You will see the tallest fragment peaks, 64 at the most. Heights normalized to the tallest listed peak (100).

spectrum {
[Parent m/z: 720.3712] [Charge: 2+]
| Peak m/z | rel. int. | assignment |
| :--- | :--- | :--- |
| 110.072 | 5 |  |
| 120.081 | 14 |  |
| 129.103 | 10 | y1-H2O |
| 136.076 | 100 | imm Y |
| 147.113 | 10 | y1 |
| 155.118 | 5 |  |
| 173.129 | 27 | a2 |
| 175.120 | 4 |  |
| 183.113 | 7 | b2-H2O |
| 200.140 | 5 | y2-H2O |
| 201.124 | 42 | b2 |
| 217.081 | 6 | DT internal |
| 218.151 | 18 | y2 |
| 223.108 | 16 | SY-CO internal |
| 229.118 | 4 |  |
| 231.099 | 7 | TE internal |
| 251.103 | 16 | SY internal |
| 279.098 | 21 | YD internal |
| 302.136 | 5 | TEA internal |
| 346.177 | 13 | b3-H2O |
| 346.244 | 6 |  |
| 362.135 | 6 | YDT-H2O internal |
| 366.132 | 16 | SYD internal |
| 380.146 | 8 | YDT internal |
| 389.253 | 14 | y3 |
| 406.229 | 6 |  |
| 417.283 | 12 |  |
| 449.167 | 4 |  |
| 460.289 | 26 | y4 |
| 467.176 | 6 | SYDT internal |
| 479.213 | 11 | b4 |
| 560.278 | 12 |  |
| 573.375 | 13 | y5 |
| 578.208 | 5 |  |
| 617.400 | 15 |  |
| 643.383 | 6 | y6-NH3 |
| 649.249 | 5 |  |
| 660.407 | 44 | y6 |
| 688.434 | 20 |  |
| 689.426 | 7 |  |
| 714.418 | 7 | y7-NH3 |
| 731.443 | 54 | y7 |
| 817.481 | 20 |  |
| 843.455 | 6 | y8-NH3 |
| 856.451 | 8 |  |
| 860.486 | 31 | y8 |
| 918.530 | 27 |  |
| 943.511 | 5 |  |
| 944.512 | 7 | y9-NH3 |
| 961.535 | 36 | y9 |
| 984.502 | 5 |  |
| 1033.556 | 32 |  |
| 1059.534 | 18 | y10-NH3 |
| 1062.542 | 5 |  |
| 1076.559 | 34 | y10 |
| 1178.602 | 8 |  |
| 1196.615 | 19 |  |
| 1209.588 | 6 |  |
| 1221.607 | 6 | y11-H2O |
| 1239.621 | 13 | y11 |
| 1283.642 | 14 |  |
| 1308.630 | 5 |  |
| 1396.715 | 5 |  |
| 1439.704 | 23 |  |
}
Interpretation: LSYDTEASIAK[Carbamyl]AK (good, 90%)
Elemental formula: C62H102N16O23 | Monoisotopic mass: 1438.7304 Da | Mass error: -1.8 ppm | Explained intensity: 68% | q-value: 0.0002 | Precursor neutral mass: 1438.728 Da | Order not fixed by the main ion series: L1-S2

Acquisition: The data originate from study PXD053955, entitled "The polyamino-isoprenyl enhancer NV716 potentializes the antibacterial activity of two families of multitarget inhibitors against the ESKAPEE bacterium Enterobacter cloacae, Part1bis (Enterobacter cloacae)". The analysed material came from Enterobacter cloacae. Conditions of this sample: strain: ATCC 23355; material: cell lysate; extract: streptavidin enrichment of click-labelled proteins. For digestion, trypsin was used. Recorded on Q Exactive Plus. Multiply charged fragments may be listed at their singly charged m/z, since the data were charge-deconvoluted.